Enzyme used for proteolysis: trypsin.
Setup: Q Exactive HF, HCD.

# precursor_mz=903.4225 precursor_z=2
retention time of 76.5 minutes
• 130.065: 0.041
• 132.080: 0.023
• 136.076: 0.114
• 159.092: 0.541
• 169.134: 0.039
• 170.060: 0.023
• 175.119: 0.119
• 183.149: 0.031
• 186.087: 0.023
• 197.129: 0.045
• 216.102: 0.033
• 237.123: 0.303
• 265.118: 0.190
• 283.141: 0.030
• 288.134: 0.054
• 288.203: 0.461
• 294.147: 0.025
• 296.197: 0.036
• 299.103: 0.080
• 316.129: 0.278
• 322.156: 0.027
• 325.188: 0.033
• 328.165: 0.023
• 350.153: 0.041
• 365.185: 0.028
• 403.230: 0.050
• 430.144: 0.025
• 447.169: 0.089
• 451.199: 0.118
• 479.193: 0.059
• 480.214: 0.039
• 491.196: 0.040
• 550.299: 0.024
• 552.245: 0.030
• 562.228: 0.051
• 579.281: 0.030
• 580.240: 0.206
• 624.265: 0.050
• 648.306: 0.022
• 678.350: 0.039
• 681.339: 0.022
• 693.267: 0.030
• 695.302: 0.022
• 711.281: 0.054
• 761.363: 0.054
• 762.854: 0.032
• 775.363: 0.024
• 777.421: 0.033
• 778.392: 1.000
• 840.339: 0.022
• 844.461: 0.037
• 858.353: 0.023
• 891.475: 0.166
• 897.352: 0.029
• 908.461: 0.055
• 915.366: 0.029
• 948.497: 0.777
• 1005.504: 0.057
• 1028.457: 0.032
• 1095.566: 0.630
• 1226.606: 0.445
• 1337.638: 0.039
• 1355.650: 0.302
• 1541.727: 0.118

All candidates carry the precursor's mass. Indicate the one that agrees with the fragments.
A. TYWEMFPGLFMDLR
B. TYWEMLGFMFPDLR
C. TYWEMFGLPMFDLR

C, which is TYWEMFGLPMFDLR.

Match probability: 99%
Fragment annotation: 136.076: imm Y; 159.092: imm W; 175.119: y1; 237.123: a2; 265.118: b2; 288.134: internal WE-CO; 288.203: y2; 316.129: internal WE; 322.156: internal YW-CO; 350.153: internal YW; 403.230: y3; 447.169: internal WEM; 451.199: b3; 479.193: internal YWE; 491.196: internal PMFD; 550.299: y4; 552.245: a4; 562.228: b4-H2O; 580.240: b4; 681.339: y5; 693.267: b5-H2O; 711.281: b5; 761.363: y6-NH3; 762.854: y12-NH3++; 778.392: y6; 840.339: b6-H2O; 858.353: b6; 891.475: y7; 897.352: b7-H2O; 915.366: b7; 948.497: y8; 1028.457: b8; 1095.566: y9; 1226.606: y10; 1337.638: y11-H2O; 1355.650: y11; 1541.727: y12